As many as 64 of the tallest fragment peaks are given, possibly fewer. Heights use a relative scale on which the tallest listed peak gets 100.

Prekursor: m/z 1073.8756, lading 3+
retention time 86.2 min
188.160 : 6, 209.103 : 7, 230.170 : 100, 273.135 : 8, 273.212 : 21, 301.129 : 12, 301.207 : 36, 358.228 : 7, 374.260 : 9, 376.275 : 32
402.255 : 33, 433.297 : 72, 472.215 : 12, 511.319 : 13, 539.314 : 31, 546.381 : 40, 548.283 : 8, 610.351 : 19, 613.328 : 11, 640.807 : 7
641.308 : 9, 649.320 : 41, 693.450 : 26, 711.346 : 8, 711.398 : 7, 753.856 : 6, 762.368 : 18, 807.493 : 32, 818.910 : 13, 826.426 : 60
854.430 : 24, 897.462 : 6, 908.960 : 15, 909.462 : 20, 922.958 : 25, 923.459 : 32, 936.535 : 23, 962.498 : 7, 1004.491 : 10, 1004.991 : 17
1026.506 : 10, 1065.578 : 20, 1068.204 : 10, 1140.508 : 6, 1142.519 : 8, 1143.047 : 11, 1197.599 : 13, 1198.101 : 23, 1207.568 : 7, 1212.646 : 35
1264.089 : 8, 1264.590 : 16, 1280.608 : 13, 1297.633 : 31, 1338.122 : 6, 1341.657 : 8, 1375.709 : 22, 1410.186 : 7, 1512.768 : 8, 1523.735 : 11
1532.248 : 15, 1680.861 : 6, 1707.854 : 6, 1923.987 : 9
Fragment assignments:
209.103	HA internal
230.170	intact tag
273.135	HY-CO internal
273.212	a1
301.129	HY internal
301.207	b1
374.260	a2
376.275	y1
402.255	b2
433.297	y2
472.215	DAER internal
511.319	a3
539.314	b3
546.381	y3
548.283	PELAH internal
610.351	b4
640.807	b10-NH3++
641.308	b10-NH3++ 13C
649.320	b10++
693.450	y4
711.346	PELAHY internal
711.398	b5
753.856	b12-NH3++
762.368	b12++
807.493	y5
818.910	b13++
826.426	b6
854.430	b14++
897.462	b7
922.958	b15++
923.459	b15++ 13C
936.535	y6
1004.491	b16++
1004.991	b16++ 13C
1026.506	b8
1065.578	y7
1068.204	precursor-NH3+++
1197.599	y18++
1198.101	y18++ 13C
1212.646	y8
1264.089	b20++
1264.590	b20++ 13C
1280.608	b10-NH3
1297.633	b10
1375.709	y9
1512.768	y10
1523.735	b12
1707.854	b14
Shortlist:
  [+229.1629]-ATHATDAERDPELAHYFEENFLGK[+229.1629] | confident, 99%
Elemental formula: C138[13C]8H217N35[15N]2O45 | Theoretical neutral mass: 3218.6038 Da | Mass error: +0.4 ppm | Share of listed intensity explained: 87% | Organism: Drosophila melanogaster | Observed mass: 3218.605 Da | Order not shown by the fragments: R9-D10, P11-E12

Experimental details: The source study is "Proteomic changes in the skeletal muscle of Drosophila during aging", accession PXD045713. Biological source: Drosophila melanogaster. The sample: run type: fraction series; strain: w1118; material: thorax (skeletal muscle), male; mixed conditions: age 1 week and 8 weeks; fraction: 12. Digestion enzyme: trypsin. MS/MS on Orbitrap Fusion, fragmentation by HCD.